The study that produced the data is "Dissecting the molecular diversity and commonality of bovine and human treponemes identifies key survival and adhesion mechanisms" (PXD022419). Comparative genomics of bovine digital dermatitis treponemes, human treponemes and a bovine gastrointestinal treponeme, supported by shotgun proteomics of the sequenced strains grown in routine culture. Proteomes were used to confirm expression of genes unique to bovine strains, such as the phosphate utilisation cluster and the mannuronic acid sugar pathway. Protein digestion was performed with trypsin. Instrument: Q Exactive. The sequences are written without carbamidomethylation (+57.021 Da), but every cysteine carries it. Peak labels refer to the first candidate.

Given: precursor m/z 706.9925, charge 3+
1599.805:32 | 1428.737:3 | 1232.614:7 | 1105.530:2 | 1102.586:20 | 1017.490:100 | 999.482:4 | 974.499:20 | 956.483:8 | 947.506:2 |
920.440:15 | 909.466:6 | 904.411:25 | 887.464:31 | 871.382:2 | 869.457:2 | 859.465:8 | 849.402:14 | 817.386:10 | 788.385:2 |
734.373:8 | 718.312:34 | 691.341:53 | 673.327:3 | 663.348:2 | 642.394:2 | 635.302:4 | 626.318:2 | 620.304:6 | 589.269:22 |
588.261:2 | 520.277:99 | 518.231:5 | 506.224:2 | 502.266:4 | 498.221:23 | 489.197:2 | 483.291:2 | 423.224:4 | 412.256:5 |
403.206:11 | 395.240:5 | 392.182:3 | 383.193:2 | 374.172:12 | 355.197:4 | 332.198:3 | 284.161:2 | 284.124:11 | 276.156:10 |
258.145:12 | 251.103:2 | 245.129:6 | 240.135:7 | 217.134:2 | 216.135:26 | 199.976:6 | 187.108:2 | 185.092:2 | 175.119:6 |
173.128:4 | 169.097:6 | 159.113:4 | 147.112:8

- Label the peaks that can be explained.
  175.119 (y1); 403.206 (y3); 518.231 (y4); 589.269 (y5); 718.312 (y6); 817.386 (y7); 904.411 (y8); 1017.490 (y9); 258.145 (b2); 588.261 (b5); 251.103 (y4-NH3++); 999.482 (y9-H2O); 240.135 (b2-H2O)

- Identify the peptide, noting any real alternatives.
  1. EKTNDYTYSLSVEADNNR (near certain)
Another precursor seems to contribute: KGPSSYAPVSKPADVDPFEK, charge 3, m/z 707.03; its peaks: 147.112 (y1); 276.156 (y2); 423.224 (y3); 520.277 (y4); 620.304 (b6); 635.302 (y5); 691.341 (b7); 734.373 (y6); 849.402 (y7); 887.464 (b9); 920.440 (y8); 974.499 (b10); 1102.586 (b11); 1232.614 (y11); 1428.737 (y13); 1599.805 (b16)